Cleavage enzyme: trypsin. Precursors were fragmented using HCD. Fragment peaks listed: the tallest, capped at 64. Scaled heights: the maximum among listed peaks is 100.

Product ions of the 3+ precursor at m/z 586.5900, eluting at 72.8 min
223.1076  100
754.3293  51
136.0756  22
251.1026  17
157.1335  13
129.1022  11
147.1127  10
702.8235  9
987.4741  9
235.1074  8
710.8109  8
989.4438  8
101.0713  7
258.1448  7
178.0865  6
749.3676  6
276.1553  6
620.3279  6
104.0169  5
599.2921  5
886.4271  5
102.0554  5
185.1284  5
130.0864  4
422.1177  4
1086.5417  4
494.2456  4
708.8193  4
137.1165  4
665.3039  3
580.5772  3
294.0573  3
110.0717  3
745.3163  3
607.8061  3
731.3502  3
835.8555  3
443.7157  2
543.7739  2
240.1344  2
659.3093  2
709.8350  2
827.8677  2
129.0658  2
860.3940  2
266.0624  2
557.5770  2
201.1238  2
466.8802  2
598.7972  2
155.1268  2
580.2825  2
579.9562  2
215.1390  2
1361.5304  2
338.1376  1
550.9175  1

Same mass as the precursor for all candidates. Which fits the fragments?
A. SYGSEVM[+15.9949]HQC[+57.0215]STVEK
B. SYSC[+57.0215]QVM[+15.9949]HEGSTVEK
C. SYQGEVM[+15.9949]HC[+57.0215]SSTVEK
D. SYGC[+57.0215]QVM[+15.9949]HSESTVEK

B: SYSC[+57.0215]QVM[+15.9949]HEGSTVEK.

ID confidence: firm, 99%
Labelled peaks:
| m/z | ion |
|---|---|
| 147.1127 | y1 |
| 276.1553 | y2 |
| 620.3279 | y6 |
| 749.3676 | y7 |
| 886.4271 | y8 |
| 443.7157 | y8++ |
| 710.8109 | y12++ |
| 754.3293 | y13++ |
| 835.8555 | y14++ |
| 557.5770 | y14+++ |
| 251.1026 | b2 |
| 338.1376 | b3 |
| 129.1022 | y1-H2O |
| 130.0864 | y1-NH3 |
| 258.1448 | y2-H2O |
| 731.3502 | y7-H2O |
| 223.1076 | a2 |
| 201.1238 | internal TV |
| 101.0713 | immonium Q |
| 102.0554 | immonium E |
| 110.0717 | immonium H |
| 136.0756 | immonium Y |